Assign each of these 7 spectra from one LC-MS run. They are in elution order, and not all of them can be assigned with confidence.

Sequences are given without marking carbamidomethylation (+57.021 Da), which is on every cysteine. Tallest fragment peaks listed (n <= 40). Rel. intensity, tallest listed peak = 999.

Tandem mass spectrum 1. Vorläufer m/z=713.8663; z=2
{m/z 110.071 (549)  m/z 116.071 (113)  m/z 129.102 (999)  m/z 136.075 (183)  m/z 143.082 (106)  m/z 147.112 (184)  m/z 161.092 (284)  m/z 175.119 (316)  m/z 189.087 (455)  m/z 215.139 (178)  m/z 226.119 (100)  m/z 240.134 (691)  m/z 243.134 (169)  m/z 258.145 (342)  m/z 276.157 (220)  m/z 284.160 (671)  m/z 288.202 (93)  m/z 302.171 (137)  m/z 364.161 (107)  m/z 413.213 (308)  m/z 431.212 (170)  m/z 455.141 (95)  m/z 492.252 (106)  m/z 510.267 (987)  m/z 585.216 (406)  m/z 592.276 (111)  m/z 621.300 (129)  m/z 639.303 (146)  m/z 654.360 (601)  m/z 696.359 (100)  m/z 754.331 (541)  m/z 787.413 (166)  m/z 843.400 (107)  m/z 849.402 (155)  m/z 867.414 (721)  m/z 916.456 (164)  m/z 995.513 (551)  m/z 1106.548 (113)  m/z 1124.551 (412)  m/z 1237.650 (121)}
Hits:
  STIEKLDEPHEK as its M+1 isotope, 99%
Source protein: Ras GTPase-activating protein 2 (Rasa2, P58069) | Location: 813-824 | Protein's organism: Mus musculus | Order not shown by the fragments: S1-T2
Peak annotations:
- y1, 147.112
- y2, 276.157
- y3, 413.213
- y4, 510.267
- y5, 639.303
- y6, 754.331
- y7, 867.414
- y8, 995.513
- y9, 1124.551
- y10, 1237.650
- b2, 189.087
- b3, 302.171
- b4, 431.212
- b7, 787.413
- b8, 916.456
- y1-H2O, 129.102
- y2-H2O, 258.145
- y4-H2O, 492.252
- y5-H2O, 621.300
- y7-H2O, 849.402
- y9-H2O, 1106.548
- b3-H2O, 284.160
- a2, 161.092
- internal-TI, 215.139
- internal-IE, 243.134
- internal-EPH, 364.161
- imm. H, 110.071

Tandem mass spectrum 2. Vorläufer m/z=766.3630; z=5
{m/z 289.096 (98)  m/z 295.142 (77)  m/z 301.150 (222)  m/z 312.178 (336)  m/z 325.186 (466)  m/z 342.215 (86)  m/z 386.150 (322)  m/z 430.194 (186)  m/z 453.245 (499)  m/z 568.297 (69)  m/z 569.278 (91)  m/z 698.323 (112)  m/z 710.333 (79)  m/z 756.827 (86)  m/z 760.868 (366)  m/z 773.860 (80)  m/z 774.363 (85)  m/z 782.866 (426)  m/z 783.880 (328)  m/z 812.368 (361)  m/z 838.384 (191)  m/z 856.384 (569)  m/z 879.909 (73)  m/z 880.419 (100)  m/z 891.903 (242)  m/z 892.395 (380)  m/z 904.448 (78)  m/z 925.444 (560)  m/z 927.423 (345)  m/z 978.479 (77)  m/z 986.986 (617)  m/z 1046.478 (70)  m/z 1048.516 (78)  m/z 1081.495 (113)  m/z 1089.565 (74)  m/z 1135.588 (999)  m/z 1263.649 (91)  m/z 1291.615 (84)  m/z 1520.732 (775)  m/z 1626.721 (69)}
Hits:
  TQAEQEKEHPIESGM(+15.99)AAPVQQPCQPILNEQEHR as its M+2 isotope, 98%
Source protein: Myosin phosphatase Rho-interacting protein (Mprip, Q5SWZ5) | Location: 1370-1402 | Protein's organism: Mus musculus | Order not shown by the fragments: T1-A3, Q5-H9, P10-G14, P18-Q21, P22-C23, P25-I26, Q30-E31, H32-R33
Peak annotations:
- y2, 312.178
- y4, 569.278
- y5, 698.323
- y6, 812.368
- y7, 925.444
- y9, 1135.588
- y9²⁺, 568.297
- y10, 1263.649
- y12, 1520.732
- y12²⁺, 760.868
- y16²⁺, 986.986
- b3, 301.150
- b4, 430.194
- b9, 1081.495
- b14²⁺, 782.866
- b15²⁺, 856.384
- b16²⁺, 891.903
- b17²⁺, 927.423
- y14-NH3²⁺, 880.419
- y16-NH3²⁺, 978.479
- b14-H2O²⁺, 773.860
- internal-CQ, 289.096
- internal-PVQ, 325.186
- internal-QPC, 386.150
- internal-PVQQ, 453.245
- internal-PVQQPC, 710.333
- b14-H2O²⁺+i, 774.363

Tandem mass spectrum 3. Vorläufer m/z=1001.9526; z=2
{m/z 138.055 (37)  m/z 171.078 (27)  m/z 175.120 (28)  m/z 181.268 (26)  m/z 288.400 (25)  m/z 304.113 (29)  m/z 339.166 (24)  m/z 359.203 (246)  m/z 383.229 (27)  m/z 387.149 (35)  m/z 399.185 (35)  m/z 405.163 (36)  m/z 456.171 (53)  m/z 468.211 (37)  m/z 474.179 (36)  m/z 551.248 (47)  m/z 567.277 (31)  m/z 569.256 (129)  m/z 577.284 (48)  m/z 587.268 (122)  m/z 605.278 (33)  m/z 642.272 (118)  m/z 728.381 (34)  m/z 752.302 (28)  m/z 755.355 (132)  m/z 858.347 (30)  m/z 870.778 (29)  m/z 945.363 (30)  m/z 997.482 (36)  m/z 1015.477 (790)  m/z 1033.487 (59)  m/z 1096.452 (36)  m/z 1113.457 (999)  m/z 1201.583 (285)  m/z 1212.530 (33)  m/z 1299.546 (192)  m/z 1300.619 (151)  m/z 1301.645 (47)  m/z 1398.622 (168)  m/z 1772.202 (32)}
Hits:
  TSSESIVSVPASSTSGS(+79.97)PSR, 65%
  TSSESIVSVPASSTS(+79.97)GSPSR, 10%
  TSSESIVSVPASS(+79.97)TSGSPSR, 10%
Localization is not certain.
Source protein: Actin-binding LIM protein 2 (Ablim2, Q8BL65) | Location: 278-297 | Protein's organism: Mus musculus
Peak annotations, assuming the first:
- y1, 175.120
- y3, 359.203
- y8, 858.347
- y9, 945.363
- y11, 1113.457
- y12, 1212.530
- y13, 1299.546
- y14, 1398.622
- b4, 405.163
- b6, 605.278
- y11-H3PO4, 1015.477
- y11-NH3, 1096.452
- y13-H3PO4, 1201.583
- b2-H2O, 171.078
- b4-H2O, 387.149
- b5-H2O, 474.179
- b6-H2O, 587.268
- a6, 577.284
- internal-SSE, 304.113
- internal-VSVP, 383.229

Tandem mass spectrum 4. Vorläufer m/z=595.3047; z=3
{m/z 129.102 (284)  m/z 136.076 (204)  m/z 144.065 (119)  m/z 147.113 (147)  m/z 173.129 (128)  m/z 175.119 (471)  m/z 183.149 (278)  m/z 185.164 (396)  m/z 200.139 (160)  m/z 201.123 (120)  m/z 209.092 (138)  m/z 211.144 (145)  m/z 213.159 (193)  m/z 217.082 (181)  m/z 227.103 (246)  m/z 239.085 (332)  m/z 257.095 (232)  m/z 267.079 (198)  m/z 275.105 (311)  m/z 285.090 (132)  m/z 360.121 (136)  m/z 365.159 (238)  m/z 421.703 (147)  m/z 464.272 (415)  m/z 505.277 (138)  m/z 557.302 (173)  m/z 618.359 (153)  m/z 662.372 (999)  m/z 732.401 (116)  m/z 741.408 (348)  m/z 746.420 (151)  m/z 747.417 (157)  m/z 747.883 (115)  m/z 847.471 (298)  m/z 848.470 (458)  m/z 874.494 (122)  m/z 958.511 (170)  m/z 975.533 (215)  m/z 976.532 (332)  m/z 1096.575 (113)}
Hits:
  (+42.01)-EMGTPLADTPTRPVTR, 30%
Peak annotations:
- y1, 175.119
- y8²⁺, 464.272
- y10²⁺, 557.302
- y12²⁺, 662.372
- y14²⁺, 741.408
- b3, 360.121
- y10-NH3, 1096.575
- y14-H2O²⁺, 732.401
- b2-H2O, 285.090
- a1, 144.065
- a2, 275.105

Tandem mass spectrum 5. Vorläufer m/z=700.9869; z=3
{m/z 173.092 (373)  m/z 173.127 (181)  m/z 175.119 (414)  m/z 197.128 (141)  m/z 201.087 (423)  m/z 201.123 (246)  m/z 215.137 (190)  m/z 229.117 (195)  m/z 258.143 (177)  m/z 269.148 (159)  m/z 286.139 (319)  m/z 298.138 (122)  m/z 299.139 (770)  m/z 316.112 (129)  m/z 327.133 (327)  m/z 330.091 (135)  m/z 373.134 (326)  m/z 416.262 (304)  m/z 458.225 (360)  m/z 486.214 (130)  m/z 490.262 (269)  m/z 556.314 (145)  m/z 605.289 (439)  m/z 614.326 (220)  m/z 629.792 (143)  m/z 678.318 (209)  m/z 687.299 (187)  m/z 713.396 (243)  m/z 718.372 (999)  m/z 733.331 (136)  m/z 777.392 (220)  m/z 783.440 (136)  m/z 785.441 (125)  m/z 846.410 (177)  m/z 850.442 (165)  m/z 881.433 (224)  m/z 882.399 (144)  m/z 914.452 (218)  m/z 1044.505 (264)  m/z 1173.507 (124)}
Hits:
  AEDGILEN(+0.98)GTDAHVM(+15.99)DLQR, 98%
Order not shown by the fragments: A1-E2, L6-E7, G9-A12, M15-D16, L17-Q18
Peak annotations:
- y1, 175.119
- y3, 416.262
- y5, 678.318
- y6, 777.392
- y7, 914.452
- y11²⁺, 629.792
- y12²⁺, 687.299
- b2, 201.087
- b3, 316.112
- b4, 373.134
- b5, 486.214
- y5-CH4SO, 614.326
- y6-CH4SO, 713.396
- b9-H2O, 882.399
- a2, 173.092
- a5, 458.225
- internal-DGI, 286.139

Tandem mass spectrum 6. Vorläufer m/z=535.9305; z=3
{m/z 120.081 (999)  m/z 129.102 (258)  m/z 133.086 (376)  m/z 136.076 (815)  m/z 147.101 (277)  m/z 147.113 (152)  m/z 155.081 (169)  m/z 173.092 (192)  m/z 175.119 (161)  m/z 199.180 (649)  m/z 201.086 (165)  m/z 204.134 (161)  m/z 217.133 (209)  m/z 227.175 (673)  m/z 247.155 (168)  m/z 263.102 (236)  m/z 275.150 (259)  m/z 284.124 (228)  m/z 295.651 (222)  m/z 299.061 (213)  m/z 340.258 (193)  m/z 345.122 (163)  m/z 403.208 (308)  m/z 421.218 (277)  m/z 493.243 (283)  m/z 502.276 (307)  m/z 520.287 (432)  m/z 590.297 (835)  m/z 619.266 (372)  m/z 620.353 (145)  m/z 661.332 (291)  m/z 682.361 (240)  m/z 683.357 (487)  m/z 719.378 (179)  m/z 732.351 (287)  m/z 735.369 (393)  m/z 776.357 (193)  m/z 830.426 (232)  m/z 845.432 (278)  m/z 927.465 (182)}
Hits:
  (+42.01)-LHQVYFDAPSCVK, 85%
Source protein: Synaptophysin (Syp, Q62277) | Location: 77-89 | Protein's organism: Mus musculus | Order not shown by the fragments: L1-Q3, S10-V12
Peak annotations:
- y1, 147.113
- y4, 493.243
- y5, 590.297
- y5²⁺, 295.651
- y6, 661.332
- y7, 776.357
- b3, 421.218
- b4, 520.287
- b5, 683.357
- b6, 830.426
- y1-H2O, 129.102
- b2-H2O, 275.150
- b3-H2O, 403.208
- b4-H2O, 502.276
- internal-FD, 263.102
- internal-DAP, 284.124
- internal-PSC, 345.122
- imm. F, 120.081
- imm. Y, 136.076

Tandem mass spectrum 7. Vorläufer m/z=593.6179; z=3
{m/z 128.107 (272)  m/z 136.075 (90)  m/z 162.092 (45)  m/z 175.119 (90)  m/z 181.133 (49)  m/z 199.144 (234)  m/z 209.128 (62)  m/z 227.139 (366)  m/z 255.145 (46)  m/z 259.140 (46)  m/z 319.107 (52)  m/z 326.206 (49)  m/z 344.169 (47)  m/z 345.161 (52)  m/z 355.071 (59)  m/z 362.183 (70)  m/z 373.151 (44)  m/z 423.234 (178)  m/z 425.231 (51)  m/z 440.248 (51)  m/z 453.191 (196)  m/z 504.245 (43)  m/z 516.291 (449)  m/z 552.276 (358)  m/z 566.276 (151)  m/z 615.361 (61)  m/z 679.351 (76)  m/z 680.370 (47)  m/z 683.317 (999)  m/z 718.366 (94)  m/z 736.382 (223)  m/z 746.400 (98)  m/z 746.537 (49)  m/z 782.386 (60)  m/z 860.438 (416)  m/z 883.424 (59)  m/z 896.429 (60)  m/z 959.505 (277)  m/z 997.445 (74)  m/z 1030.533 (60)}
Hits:
  (+42.01)-LCHLLGM(+15.99)NVMEFTR, 85%
Source protein: Myosin-10 (Myh10, Q61879) | Location: 381-394 | Protein's organism: Mus musculus | Order not shown by the fragments: L1-H3, F12-T13
Peak annotations:
- y1, 175.119
- y3, 423.234
- y4, 552.276
- y5, 683.317
- y6, 782.386
- y7, 896.429
- b3, 453.191
- b4, 566.276
- b5, 679.351
- b6, 736.382
- b7, 883.424
- y2-NH3, 259.140
- b6-H2O, 718.366
- a1, 128.107
- internal-GM(+15.99)N, 319.107
- internal-NVM, 345.161

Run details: Sample from Mus musculus. The study asks whether activated Gαo directly binds effector proteins in the brain. Gαo complexes were immunopurified from mouse brain lysates pretreated with GDP or GTPγS, with control IgG immunoprecipitations as negative controls, in triplicate, and analysed by LC-MS/MS to find proteins enriched with active Gαo. Recorded for this sample: material: whole brain lysate immunoprecipitate; treatment: anti-Gαo IP, GTPγS; dose: 100 µM nucleotide; extract: gel plug in-gel tryptic digest. The protease used was trypsin. Fragment spectra were generated by HCD and measured on Q Exactive Plus.